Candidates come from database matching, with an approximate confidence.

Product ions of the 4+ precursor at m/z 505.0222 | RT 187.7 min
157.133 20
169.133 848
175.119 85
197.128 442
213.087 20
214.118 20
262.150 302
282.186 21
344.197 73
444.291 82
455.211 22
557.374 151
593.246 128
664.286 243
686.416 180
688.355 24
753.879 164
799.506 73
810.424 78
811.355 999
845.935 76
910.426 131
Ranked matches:
- VNLALMEERWPDIKFR - strong
Molecular formula: C92H145N25O24S
Bond coverage: 7 of 15
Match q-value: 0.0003
Source protein: Peptide chain release factor 3 (prfC, Q88PH8)
Organism: Pseudomonas putida
Observed mass: 2016.060 Da
Marked peaks: y1 +R at 175.119, y4++ +IKF at 282.186, y10++ at 688.355, y11++ +M at 753.879, y12++ +L at 810.424, y13++ +A at 845.935, b2 +VN at 214.118

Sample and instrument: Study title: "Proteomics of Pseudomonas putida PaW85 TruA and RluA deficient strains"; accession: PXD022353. Organism: Pseudomonas putida KT2440. Sample details: strain: PaW85 (KT2440 isogenic); material: whole cells; genotype: rluA deletion; medium: M9 glucose + casamino acids; time: mid-log phase. Peptides were generated by digestion with trypsin. The spectra were recorded on LTQ Orbitrap XL.